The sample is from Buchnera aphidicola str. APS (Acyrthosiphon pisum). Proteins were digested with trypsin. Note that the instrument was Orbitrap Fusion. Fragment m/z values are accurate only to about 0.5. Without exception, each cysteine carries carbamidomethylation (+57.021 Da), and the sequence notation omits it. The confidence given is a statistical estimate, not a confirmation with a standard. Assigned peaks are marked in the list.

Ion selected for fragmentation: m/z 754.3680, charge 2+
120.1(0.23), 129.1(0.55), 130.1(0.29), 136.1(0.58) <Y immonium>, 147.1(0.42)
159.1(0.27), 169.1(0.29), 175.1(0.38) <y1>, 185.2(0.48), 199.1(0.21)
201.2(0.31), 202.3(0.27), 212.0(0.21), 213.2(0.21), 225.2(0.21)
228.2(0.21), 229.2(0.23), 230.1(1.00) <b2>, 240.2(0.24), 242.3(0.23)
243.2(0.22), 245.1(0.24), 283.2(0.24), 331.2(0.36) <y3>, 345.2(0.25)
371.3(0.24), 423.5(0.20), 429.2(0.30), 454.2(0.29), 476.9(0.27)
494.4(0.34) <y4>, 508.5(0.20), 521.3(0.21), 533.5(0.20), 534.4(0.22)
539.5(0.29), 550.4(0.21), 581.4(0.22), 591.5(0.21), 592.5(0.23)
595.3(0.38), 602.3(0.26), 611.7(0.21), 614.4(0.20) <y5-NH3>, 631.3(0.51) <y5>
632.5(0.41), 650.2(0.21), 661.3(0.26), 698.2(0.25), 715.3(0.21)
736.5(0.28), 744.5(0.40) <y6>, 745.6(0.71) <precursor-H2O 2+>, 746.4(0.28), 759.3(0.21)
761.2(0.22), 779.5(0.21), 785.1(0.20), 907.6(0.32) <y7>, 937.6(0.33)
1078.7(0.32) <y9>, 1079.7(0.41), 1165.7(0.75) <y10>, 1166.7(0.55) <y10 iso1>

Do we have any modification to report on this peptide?
No.

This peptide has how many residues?
The peptide is 13 residues long.

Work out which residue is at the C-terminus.
The residue is arginine (R).

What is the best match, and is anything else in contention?
DNLSGNYIHYGVR
Confidence in the match: high, 99%
Other candidates: none close

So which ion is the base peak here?
The annotation at m/z 230.1 is b2, which stands for the first 2 residues (DN), charge 1+.

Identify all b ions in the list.
b2.

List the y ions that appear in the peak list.
y1, y3, y4, y5, y6, y7, y9 and y10.

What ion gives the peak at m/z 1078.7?
Peak at m/z 1078.7, assigned y9: the last 9 residues (GNYIHYGVR), charge 1+.